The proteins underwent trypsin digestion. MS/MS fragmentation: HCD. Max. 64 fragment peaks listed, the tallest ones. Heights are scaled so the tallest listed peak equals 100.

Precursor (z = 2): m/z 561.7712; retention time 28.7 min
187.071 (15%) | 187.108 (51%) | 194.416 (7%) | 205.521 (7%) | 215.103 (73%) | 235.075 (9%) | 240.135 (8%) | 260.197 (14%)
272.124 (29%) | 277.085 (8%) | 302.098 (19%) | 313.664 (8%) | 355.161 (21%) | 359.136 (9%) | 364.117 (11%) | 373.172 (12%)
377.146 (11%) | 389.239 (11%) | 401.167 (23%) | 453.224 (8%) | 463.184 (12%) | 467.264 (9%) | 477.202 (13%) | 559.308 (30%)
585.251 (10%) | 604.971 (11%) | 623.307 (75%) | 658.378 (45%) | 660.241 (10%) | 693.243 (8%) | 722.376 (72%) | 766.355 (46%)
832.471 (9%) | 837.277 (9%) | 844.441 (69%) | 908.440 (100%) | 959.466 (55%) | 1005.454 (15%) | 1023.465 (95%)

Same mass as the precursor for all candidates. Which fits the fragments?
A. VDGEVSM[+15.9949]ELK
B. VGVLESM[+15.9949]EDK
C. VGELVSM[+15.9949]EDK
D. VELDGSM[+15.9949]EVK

(A)
The b and y ion matches total 9 for A, 1 for B, 1 for C and 1 for D.

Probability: 0.99
Fragment ions:
ion	m/z
y2 +LK	260.197
y3 +E	389.239
y5 +SM[+15.9949]	623.307
y6 +V	722.376
y8 +GE	908.440
y9 +D	1023.465
b2 +VD	215.103
b3 +G	272.124
b4 +E	401.167
y5-CH4SO	559.308
y6-CH4SO	658.378
y8-CH4SO	844.441
y9-CH4SO	959.466
y9-H2O	1005.454
a2	187.108
a4	373.172
internal GE	187.071
internal SM[+15.9949]	235.075
internal M[+15.9949]E	277.085
internal DGE	302.098
internal SM[+15.9949]E	364.117
internal EVSM[+15.9949]	463.184
internal SM[+15.9949]EL	477.202